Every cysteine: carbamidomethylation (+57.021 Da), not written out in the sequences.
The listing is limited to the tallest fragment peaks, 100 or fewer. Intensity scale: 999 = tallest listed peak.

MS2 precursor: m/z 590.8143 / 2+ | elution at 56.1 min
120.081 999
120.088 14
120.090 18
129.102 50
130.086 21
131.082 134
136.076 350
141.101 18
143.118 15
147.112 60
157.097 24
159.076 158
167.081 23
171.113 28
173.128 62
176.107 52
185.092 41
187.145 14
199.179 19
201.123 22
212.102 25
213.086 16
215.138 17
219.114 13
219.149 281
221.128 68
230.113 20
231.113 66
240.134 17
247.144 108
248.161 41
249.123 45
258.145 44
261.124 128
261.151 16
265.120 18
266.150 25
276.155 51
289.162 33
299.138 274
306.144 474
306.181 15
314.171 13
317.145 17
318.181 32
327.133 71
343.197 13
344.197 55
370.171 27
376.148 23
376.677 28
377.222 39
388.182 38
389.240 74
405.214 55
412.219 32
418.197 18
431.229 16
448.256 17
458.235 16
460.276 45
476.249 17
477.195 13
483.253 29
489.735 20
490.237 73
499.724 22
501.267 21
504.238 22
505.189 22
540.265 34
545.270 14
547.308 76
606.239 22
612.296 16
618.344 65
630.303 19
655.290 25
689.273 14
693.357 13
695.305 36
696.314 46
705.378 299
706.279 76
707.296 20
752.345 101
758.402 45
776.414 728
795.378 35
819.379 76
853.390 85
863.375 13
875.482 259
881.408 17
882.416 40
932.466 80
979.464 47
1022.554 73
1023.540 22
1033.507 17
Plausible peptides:
- SAFVASASALEK: high, 99%
PTMs: none; Formula: C52H85N13O18; Precursor mass error: +0.4 ppm; Matched intensity: 60%; Bond coverage: 10 of 11; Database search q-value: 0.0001; Observed mass: 1179.614 Da
Peaks accounted for: 120.08 -> F immonium; 129.10 -> y1-18; 130.09 -> y1-17; 131.08 -> a2; 143.12 -> int(VA-28); 147.11 -> y1; 159.08 -> b2; 171.11 -> int(VA); 212.10 -> int(ASA-18); 219.11 -> int(AF); 219.15 -> int(FV-28); 230.11 -> int(ASA); 247.14 -> int(FV); 258.15 -> y2-18; 276.16 -> y2; 306.14 -> b3; 314.17 -> int(ALE); 317.15 -> int(ASAS); 318.18 -> int(AFV); 343.20 -> int(ASAL); 389.24 -> y3; 405.21 -> b4; 448.26 -> a5; 458.24 -> b5-18; 460.28 -> y4; 476.25 -> b5; 545.27 -> b6-18; 547.31 -> y5; 618.34 -> y6; 705.38 -> y7; 758.40 -> y8-18; 776.41 -> y8; 875.48 -> y9; 1022.55 -> y10

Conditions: The specimen is from Marchantia polymorpha. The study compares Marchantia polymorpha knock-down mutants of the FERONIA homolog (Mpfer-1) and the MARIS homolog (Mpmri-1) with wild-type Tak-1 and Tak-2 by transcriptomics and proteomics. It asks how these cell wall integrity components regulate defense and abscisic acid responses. Enzyme used for proteolysis: trypsin. For these measurements the instrument was Q Exactive Plus and fragmentation was done by HCD.